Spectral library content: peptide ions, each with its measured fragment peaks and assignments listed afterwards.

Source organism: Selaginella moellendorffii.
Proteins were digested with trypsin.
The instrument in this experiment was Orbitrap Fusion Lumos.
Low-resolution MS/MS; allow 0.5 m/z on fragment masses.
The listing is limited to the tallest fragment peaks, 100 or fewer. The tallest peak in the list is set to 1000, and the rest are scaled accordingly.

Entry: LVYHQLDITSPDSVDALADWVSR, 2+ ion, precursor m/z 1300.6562
'1961.27': 199 <y(18)+ M+1>;
'1960.26': 301 <y(18)+>;
'1868.31': 127 <b(17)+>;
'1848.27': 283 <y(17)+ M+1>;
'1847.21': 444 <y(17)+>;
'1733.20': 484 <y(16)+ M+1>;
'1732.15': 479 <y(16)+>;
'1685.19': 250 <b(15)+ M+1>;
'1684.14': 357 <b(15)+>;
'1620.07': 636 <y(15)+ M+1>;
'1619.09': 779 <y(15)+>;
'1569.00': 156 <b(14)+>;
'1542.05': 127;
'1520.16': 152;
'1519.05': 604 <y(14)+ M+1>;
'1518.03': 639 <y(14)+>;
'1490.14': 179;
'1489.49': 205;
'1488.80': 394;
'1436.38': 172;
'1435.35': 202;
'1433.00': 177;
'1432.01': 617 <y(13)+ M+1>;
'1431.00': 1000 <y(13)+>;
'1428.72': 123;
'1413.10': 161;
'1407.09': 116;
'1396.22': 130;
'1388.57': 171;
'1384.05': 223 <b(12)+ M+1>;
'1383.07': 346 <b(12)+>;
'1373.53': 229;
'1372.10': 126;
'1333.94': 183 <y(12)+>;
'1283.15': 205;
'1282.12': 160;
'1281.03': 161;
'1279.94': 135;
'1277.72': 141;
'1277.04': 132;
'1275.99': 209;
'1274.78': 175;
'1273.47': 323;
'1272.16': 116;
'1270.27': 141;
'1269.60': 186;
'1268.44': 190;
'1262.93': 121;
'1261.69': 171;
'1259.63': 143;
'1258.38': 125;
'1253.99': 300;
'1252.88': 163;
'1252.00': 163;
'1250.76': 146;
'1249.36': 128;
'1247.60': 178;
'1246.49': 214;
'1244.63': 150;
'1243.59': 291;
'1240.02': 135;
'1238.89': 196;
'1237.98': 121;
'1237.08': 188;
'1234.94': 214;
'1227.49': 137;
'1224.96': 120;
'1222.63': 177;
'1219.94': 381 <y(11)+ M+1>;
'1218.90': 565 <y(11)+>;
'1211.90': 175;
'1195.07': 417 <y(21)++>;
'1188.87': 117;
'1170.76': 311 <b(10)+>;
'1169.58': 266;
'1153.89': 134;
'1152.90': 256 <b(10)-H2O+>;
'1135.99': 182;
'1134.89': 192;
'1113.53': 517 <y(20)++>;
'1084.84': 141 <b(9)+ M+1>;
'1083.82': 232 <b(9)+>;
'1066.91': 139;
'1065.83': 179 <b(9)-H2O+>;
'1032.91': 223 <y(9)+>;
'983.84': 179 <b(8)+ M+1>;
'982.80': 610 <b(8)+>;
'942.64': 122;
'918.75': 282 <y(8)+ M+1>;
'917.75': 554 <y(8)+>;
'870.78': 176 <b(7)+ M+1>;
'869.70': 523 <b(7)+>;
'846.70': 126 <y(7)+>;
'843.65': 144;
'754.68': 171 <b(6)+>;
'733.58': 121 <y(6)+>;
'714.48': 227;
'641.54': 141 <b(5)+>;
'615.43': 160;
'547.39': 196
Match confidence: confident, 99%

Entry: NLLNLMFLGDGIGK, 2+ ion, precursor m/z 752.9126
'1360.02': 35 <b(13)+ M+1>;
'1359.02': 47 <b(13)+>;
'1302.95': 195 <b(12)+ M+1>;
'1301.92': 344 <b(12)+>;
'1284.94': 78 <b(12)-NH3+>;
'1278.93': 179 <y(12)+ M+1>;
'1277.96': 419 <y(12)+>;
'1260.99': 47;
'1188.89': 52 <b(11)+>;
'1165.84': 260 <y(11)+ M+1>;
'1164.85': 708 <y(11)+>;
'1131.84': 70 <b(10)+>;
'1051.78': 110 <y(10)+ M+1>;
'1050.78': 297 <y(10)+>;
'1023.01': 71;
'1022.27': 43;
'1017.85': 52;
'1016.73': 60 <b(9)+>;
'1008.90': 63;
'1000.83': 31 <b(9)-NH3+ M+1>;
'999.77': 66 <b(9)-NH3+>;
'998.95': 30;
'974.33': 51;
'973.71': 126;
'972.96': 308;
'965.86': 79;
'960.77': 68 <b(8)+ M+1>;
'959.75': 222 <b(8)+>;
'947.74': 29;
'943.73': 106 <b(8)-NH3+ M+1>;
'942.72': 275 <b(8)-NH3+>;
'939.53': 33;
'938.68': 236 <y(9)+ M+1>;
'937.72': 785 <y(9)+>;
'925.73': 92;
'924.40': 445;
'923.50': 1000;
'856.79': 92;
'851.92': 74;
'851.07': 41;
'847.60': 37 <b(7)+ M+1>;
'846.56': 134 <b(7)+>;
'843.20': 42;
'842.40': 45;
'830.75': 45 <b(7)-NH3+ M+1>;
'829.69': 143 <b(7)-NH3+>;
'828.99': 37;
'818.71': 43 <a(7)+>;
'812.67': 62;
'807.66': 169 <y(8)+ M+1>;
'806.67': 591 <y(8)+>;
'799.73': 33;
'788.71': 31 <y(8)-H2O+>;
'782.67': 48;
'744.28': 275 <prec-H2O++>;
'742.85': 50;
'741.92': 58;
'741.14': 33;
'739.96': 78;
'738.70': 39;
'737.68': 80;
'735.79': 131;
'734.84': 66;
'733.77': 34;
'732.77': 57;
'727.46': 49;
'722.40': 34;
'721.34': 38;
'714.55': 51;
'701.33': 50;
'700.45': 39 <b(6)+ M+1>;
'699.55': 163 <b(6)+>;
'695.96': 40;
'683.54': 31 <b(6)-NH3+ M+1>;
'682.58': 155 <b(6)-NH3+>;
'681.00': 43;
'671.65': 32 <a(6)+>;
'668.72': 30;
'665.56': 45;
'660.47': 59 <y(7)+ M+1>;
'659.51': 275 <y(7)+>;
'648.82': 33;
'639.69': 186 <y(12)++>;
'632.58': 35;
'616.02': 45;
'569.52': 48 <b(5)+ M+1>;
'568.54': 222 <b(5)+>;
'556.55': 29;
'555.57': 84;
'551.53': 134 <b(5)-NH3+>;
'547.50': 69 <y(6)+ M+1>;
'546.41': 463 <y(6)+>;
'541.57': 30;
'523.42': 36;
'489.42': 104 <y(5)+>;
'455.49': 70 <b(4)+>;
'411.41': 74;
'374.39': 47 <y(4)+>;
'341.37': 105 <b(3)+>;
'312.25': 71
Match confidence: confident, 99%

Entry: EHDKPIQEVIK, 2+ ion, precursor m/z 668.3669
'1189.90': 20;
'1173.13': 12;
'1171.95': 20;
'1077.87': 12 <b(9)+ M+1>;
'1076.85': 33 <b(9)+>;
'1071.03': 37 <y(9)+ M+1>;
'1069.92': 72 <y(9)+>;
'1058.64': 24;
'955.89': 34 <y(8)+ M+1>;
'954.95': 55 <y(8)+>;
'904.70': 15;
'895.67': 18;
'894.72': 32;
'887.64': 16;
'886.87': 12;
'881.18': 55;
'880.58': 25;
'879.46': 18;
'867.55': 13;
'863.27': 23;
'856.82': 14;
'850.14': 16;
'830.65': 19;
'829.46': 12;
'827.71': 70 <y(7)+ M+1>;
'826.75': 182 <y(7)+>;
'819.51': 33;
'793.78': 14;
'779.94': 13;
'774.22': 13;
'759.48': 12;
'758.01': 16;
'751.59': 14;
'749.30': 19;
'722.69': 16;
'660.64': 48;
'659.66': 1000 <prec-H2O++>;
'658.16': 82;
'657.24': 45;
'656.47': 28;
'655.75': 38;
'654.56': 36;
'653.70': 29;
'652.37': 46;
'651.14': 97;
'650.29': 69;
'649.32': 88;
'648.32': 56;
'647.44': 62;
'646.22': 28;
'643.90': 16;
'642.39': 61;
'641.27': 29;
'640.43': 46;
'639.20': 47;
'638.21': 24;
'636.66': 39;
'635.81': 49;
'632.85': 29;
'629.92': 18;
'626.61': 26;
'625.35': 13;
'624.22': 14;
'623.29': 20;
'622.48': 17;
'620.33': 22;
'619.63': 15;
'616.42': 12;
'613.96': 18;
'611.79': 38;
'610.30': 36;
'608.40': 21;
'607.62': 13;
'606.35': 25;
'603.99': 101 <y(10)++>;
'600.68': 12;
'597.08': 16;
'595.29': 21;
'586.96': 18;
'585.01': 17;
'583.55': 11;
'573.34': 21;
'570.56': 26;
'569.32': 33;
'568.12': 22;
'550.28': 12;
'545.86': 13;
'539.99': 16;
'538.97': 31;
'530.08': 32;
'519.60': 14;
'516.68': 11;
'497.49': 20;
'492.27': 28;
'474.53': 13;
'449.11': 11;
'446.84': 42;
'430.20': 18;
'382.24': 12;
'364.24': 42 <b(3)-H2O+>
Match confidence: confident, 99%

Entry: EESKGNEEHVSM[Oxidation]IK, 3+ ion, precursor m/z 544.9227
'885.64': 24;
'868.56': 14;
'859.72': 13;
'774.45': 28 <b(7)+>;
'758.50': 15;
'757.52': 23;
'756.55': 56;
'753.42': 14;
'744.71': 23;
'744.02': 22;
'735.02': 12;
'731.65': 11;
'730.65': 35;
'703.42': 13;
'700.87': 10;
'688.20': 152 <y(12)++>;
'678.96': 39;
'657.53': 43;
'656.03': 14;
'644.52': 20;
'613.33': 38;
'601.69': 12;
'595.42': 19;
'594.42': 19 <y(5)+ M+1>;
'593.50': 81 <y(5)+>;
'582.51': 11;
'581.54': 14;
'580.59': 121 <y(10)++>;
'571.92': 11;
'571.09': 11;
'565.30': 14;
'561.57': 36;
'560.55': 12;
'552.92': 15;
'539.92': 91;
'539.11': 1000 <prec-H2O+++>;
'536.46': 73;
'535.54': 45;
'534.19': 36;
'533.31': 250;
'531.63': 12;
'529.52': 26;
'528.43': 17;
'527.30': 109;
'526.39': 14;
'525.69': 22;
'524.88': 26;
'523.74': 188;
'522.35': 27;
'521.42': 35;
'520.82': 26 <b(9)++>;
'518.57': 97;
'517.81': 434;
'512.91': 21;
'512.01': 134 <b(9)-H2O++>;
'502.88': 21;
'499.72': 17;
'498.63': 26;
'497.71': 20;
'496.51': 33;
'495.82': 34;
'494.40': 112 <y(4)+>;
'460.52': 27;
'459.12': 221 <y(12)+++>;
'453.65': 27;
'430.50': 130 <y(7)++>;
'429.65': 25;
'422.29': 11;
'421.49': 66;
'365.96': 50
Match confidence: confident, 99%